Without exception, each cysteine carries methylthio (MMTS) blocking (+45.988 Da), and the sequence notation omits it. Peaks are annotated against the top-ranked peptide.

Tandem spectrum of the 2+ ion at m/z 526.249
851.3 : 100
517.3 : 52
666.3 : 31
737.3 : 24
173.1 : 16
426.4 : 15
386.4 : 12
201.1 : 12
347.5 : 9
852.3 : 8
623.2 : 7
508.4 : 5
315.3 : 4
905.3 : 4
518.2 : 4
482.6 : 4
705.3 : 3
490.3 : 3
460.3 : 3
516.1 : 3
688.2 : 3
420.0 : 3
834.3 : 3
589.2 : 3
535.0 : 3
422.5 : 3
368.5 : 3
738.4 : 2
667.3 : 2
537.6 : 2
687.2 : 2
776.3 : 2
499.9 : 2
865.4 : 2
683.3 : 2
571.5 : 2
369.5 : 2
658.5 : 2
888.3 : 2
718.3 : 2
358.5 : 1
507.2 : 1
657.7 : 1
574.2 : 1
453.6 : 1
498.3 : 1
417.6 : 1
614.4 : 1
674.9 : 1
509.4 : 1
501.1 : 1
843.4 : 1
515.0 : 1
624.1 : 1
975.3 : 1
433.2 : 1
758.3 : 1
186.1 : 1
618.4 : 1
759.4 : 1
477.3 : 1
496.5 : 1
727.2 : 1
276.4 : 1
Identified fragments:
y3 +AEK: 347.5
y4 +I: 460.3
y6 +CG: 666.3
y7 +A: 737.3
y8 +N: 851.3
y8++: 426.4
y9++ +L: 482.6
b2 +SL: 201.1
b3 +N: 315.3
b4 +A: 386.4
b5 +C: 535.0
b7 +GI: 705.3
b8 +A: 776.3
b9 +E: 905.3
y8-NH3: 834.3
b7-H2O: 687.2
b7-NH3: 688.2
a2: 173.1
y6 isotope: 667.3
y7 isotope: 738.4
y8 isotope: 852.3
Proposed peptide: SLNACGIAEK
How sure: 0.99
Modifications: only the fixed ones | Formula: C42H74N12O15S2 | Calculated monoisotopic mass: 1050.4838 Da | Matched intensity: 67% | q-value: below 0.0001 | Protein: Rhodanese domain-containing protein (BEMITA_LOCUS11313, A0A9P0F5C5) | Organism: Bemisia tabaci | Measured neutral mass: 1050.483 Da

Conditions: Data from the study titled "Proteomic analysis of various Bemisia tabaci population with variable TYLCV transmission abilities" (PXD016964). Origin (species): Bemisia tabaci. Conditions of this sample: material: whole adult insects; medium: cotton seedlings. The protease used was trypsin. Mass spectrometer: LTQ Orbitrap Velos. The fragment scans are low resolution (about ±0.5 m/z).